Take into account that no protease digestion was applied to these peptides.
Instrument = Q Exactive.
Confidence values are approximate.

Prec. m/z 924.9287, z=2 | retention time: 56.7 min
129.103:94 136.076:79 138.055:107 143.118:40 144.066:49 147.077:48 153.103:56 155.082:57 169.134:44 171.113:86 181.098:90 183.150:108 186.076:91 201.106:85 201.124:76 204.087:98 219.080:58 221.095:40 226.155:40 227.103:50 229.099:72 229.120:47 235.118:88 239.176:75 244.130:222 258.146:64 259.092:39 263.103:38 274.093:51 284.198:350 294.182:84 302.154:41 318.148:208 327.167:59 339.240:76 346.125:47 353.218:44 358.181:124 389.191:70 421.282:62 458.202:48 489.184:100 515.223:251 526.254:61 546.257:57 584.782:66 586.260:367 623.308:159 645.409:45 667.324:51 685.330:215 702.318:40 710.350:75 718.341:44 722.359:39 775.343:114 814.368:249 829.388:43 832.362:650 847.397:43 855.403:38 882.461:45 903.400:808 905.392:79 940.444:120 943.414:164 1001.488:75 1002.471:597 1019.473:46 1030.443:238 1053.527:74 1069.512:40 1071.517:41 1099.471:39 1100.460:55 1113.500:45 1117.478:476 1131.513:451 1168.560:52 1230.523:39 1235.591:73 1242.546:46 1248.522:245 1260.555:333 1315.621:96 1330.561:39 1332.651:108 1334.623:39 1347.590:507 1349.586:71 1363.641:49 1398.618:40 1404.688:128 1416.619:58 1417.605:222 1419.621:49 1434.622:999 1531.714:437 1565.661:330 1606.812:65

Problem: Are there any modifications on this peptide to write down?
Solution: No modifications to list.

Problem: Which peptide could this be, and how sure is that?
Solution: LGIMSSEEVAGGREDPMA (99%)

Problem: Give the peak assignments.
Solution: [(143.12, "a2"), (153.10, "b2-H2O"), (171.11, "b2"), (201.11, "PM-CO internal"), (201.12, "EV-CO internal"), (219.08, "MS internal"), (221.10, "y2"), (229.10, "PM internal"), (229.12, "EV internal"), (259.09, "EE internal"), (284.20, "b3"), (302.15, "GIM internal"), (318.15, "y3"), (346.13, "SEE internal"), (458.20, "GRED internal"), (718.34, "b7"), (775.34, "y7"), (832.36, "y8"), (847.40, "b8"), (903.40, "y9"), (1002.47, "y10"), (1113.50, "y11-H2O"), (1242.55, "y12-H2O"), (1260.56, "y12"), (1330.56, "y13-NH3"), (1347.59, "y13"), (1416.62, "y14-H2O"), (1417.61, "y14-NH3"), (1434.62, "y14"), (1531.71, "b15"), (1565.66, "y15")]

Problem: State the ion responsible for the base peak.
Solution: The peak at m/z 1434.622 is the ion y14, which here means the last 14 residues (SSEEVAGGREDPMA), charge 1+.

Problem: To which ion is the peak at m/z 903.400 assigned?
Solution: The m/z 903.400 peak is y9, meaning the last 9 residues (AGGREDPMA), charge 1+.

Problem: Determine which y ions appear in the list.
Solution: y2, y3, y7, y8, y9, y10, y12, y13, y14 and y15.

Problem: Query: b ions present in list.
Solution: b2, b3, b7, b8 and b15.